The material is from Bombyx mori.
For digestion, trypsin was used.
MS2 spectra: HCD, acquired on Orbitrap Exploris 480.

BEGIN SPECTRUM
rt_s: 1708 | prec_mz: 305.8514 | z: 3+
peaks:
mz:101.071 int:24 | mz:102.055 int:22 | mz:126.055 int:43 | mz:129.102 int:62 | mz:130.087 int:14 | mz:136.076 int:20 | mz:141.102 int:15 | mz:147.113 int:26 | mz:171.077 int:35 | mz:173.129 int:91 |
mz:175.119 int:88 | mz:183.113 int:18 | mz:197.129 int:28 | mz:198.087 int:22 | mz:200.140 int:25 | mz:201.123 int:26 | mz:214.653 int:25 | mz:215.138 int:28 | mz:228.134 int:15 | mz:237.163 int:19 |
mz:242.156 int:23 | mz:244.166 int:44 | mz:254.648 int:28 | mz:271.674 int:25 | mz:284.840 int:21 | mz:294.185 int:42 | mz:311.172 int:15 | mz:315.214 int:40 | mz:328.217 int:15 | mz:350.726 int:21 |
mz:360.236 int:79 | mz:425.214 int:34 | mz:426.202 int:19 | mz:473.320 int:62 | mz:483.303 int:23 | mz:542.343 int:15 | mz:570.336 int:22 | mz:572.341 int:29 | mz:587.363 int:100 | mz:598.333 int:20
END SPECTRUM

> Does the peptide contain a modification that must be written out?
Yes. Modification(s): carbamidomethylation on K6.

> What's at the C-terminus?
It is arginine (R).

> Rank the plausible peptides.
QSLNIK(cam)R (probable)

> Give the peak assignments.
y4	587.363
SL-CO internal	173.129
y1	175.119
y2	360.236
y3	473.320
y4++	294.185
b4-H2O	425.214
SL internal	201.123
LN-CO internal	200.140
a1	101.071
y4-NH3	570.336
b2-H2O	198.087
y5++	350.726
y3++	237.163
b4-NH3	426.202
SL-H2O internal	183.113
LN internal	228.134
b3-H2O	311.172

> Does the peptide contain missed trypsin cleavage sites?
No, none.